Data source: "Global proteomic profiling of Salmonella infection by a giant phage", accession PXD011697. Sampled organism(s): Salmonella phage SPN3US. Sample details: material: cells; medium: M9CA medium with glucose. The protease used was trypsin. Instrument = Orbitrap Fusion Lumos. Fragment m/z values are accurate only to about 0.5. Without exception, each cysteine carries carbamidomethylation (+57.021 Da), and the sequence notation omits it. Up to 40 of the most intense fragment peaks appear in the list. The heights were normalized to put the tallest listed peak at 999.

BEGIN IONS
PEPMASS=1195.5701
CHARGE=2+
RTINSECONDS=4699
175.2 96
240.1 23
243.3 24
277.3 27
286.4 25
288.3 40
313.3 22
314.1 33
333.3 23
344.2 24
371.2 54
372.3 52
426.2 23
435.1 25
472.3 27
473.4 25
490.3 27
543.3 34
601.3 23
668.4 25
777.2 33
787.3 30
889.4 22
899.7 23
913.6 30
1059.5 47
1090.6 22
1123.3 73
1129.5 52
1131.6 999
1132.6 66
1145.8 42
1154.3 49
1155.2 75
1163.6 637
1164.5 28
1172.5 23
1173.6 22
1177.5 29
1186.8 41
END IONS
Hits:
#1 RGM(+15.99)EIEYVELPTSSFAEM(+15.99)IR: good
Chemical formula: C103H164N26O35S2 | Cleavages seen: 4 of 19 | From protein: Uncharacterized protein (SPN3US_0135, G5DEM8) | Position in protein: 84-103 | Precursor neutral mass: 2389.126 Da
Identified fragments: 175.2 y(1)+, 288.3 y(2)+, 490.3 b(4)+, 472.3 b(4)-H2O+, 435.1 y(3)+, 344.2 b(3)-NH3+, 333.3 a(3)+